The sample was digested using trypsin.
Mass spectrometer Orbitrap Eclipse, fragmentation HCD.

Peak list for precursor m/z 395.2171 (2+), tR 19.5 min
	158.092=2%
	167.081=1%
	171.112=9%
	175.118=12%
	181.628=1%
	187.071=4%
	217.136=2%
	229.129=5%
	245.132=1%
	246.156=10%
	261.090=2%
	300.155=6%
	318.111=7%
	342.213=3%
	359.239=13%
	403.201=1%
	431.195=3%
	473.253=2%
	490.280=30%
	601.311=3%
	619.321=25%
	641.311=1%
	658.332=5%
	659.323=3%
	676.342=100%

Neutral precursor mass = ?
Taking the proton mass 1.00728 off the m/z and then multiplying by 2 gives 788.420 Da.

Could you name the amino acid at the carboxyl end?
R = arginine.

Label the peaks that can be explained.
175.118 = y1; 246.156 = y2; 359.239 = y3; 490.280 = y4; 619.321 = y5; 676.342 = y6; 171.112 = b2; 300.155 = b3; 431.195 = b4; 158.092 = y1-NH3; 229.129 = y2-NH3; 342.213 = y3-NH3; 473.253 = y4-NH3; 601.311 = y5-H2O; 658.332 = y6-H2O; 403.201 = a4; 187.071 = GE internal; 217.136 = MI-CO internal; 245.132 = MI internal; 261.090 = EM internal; 318.111 = GEM internal

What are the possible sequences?
LGEMIAR
Confidence: 99%
Also possible: nothing close

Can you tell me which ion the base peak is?
m/z 676.342 = y6; the last 6 residues (GEMIAR), charge 1+.

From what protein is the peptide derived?
V-type proton ATPase subunit a, vacuolar isoform (VPH1, P32563), residues 353 to 359.

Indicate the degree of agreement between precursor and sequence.
Using the theoretical m/z of 395.2180, one obtains an error of -2.3 ppm.